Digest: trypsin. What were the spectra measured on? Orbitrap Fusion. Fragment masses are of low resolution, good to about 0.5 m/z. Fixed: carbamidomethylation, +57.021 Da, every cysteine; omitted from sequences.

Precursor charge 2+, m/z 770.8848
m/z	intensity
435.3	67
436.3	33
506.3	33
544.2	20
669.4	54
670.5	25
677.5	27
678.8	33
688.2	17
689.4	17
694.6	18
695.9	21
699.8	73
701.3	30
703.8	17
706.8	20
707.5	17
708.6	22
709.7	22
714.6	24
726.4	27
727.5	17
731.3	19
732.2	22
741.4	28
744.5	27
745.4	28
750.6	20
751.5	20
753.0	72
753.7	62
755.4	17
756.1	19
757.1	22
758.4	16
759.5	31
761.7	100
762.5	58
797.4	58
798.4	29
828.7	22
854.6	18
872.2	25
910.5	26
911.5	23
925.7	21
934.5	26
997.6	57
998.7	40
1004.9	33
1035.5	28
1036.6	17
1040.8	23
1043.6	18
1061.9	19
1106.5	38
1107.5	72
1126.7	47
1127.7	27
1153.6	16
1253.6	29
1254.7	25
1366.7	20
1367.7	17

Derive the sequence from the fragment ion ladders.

Precursor neutral mass is 1539.755 Da (m/z 770.8848, charge state 2+).

y series read C-terminus first; origin at water plus a proton (19.018):
y(n) 435.3: +416.3 = a stretch of undetermined residues
y(n) 506.3: +71.0 = A
y(n) 669.4: +163.1 = Y
y(n) 797.4: +128.0 = K/Q
y(n) 910.5: +113.1 = L/I
y(n) 997.6: +87.1 = S
y(n) 1126.7: +129.1 = E
Step from the last y ion to MH+: 414.1 = a stretch of undetermined residues

b ladder from the N-terminus, baseline proton = 1.007:
b(n) 544.2: +543.2 = a stretch of undetermined residues
b(n) 744.5: +200.3 = possibly A + E, or L/I + S, or T + V
b(n) 1035.5: +291.0 = possibly C(+57.02) + M, or K/Q + Y
b(n) 1106.5: +71.0 = A
b(n) 1253.6: +147.1 = F
b(n) 1366.7: +113.1 = L/I
The last b ion falls 156.1 short of MH+ minus water, which corresponds to R

These singly charged ions give only part of the sequence: [414.1 Da]ESL(K/Q)YAFLR. L is written for L/I.

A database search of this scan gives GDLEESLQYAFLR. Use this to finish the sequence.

- GDLE: calculated 414.175, observed 414.1
Peptide mass: 1539.757 Da (calculated).

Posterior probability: 0.99
Peak annotations:
* 435.3 = y3+
* 506.3 = y4+
* 544.2 = b5+
* 669.4 = y5+
* 670.5 = y5+ 13C
* 726.4 = b7-H2O+
* 727.5 = b7-H2O+ 13C
* 744.5 = b7+
* 761.7 = p-H2O++
* 797.4 = y6+
* 798.4 = y6+ 13C
* 910.5 = y7+
* 997.6 = y8+
* 998.7 = y8+ 13C
* 1035.5 = b9+
* 1036.6 = b9+ 13C
* 1106.5 = b10+
* 1126.7 = y9+
* 1127.7 = y9+ 13C
* 1253.6 = b11+
* 1254.7 = b11+ 13C
* 1366.7 = b12+
* 1367.7 = b12+ 13C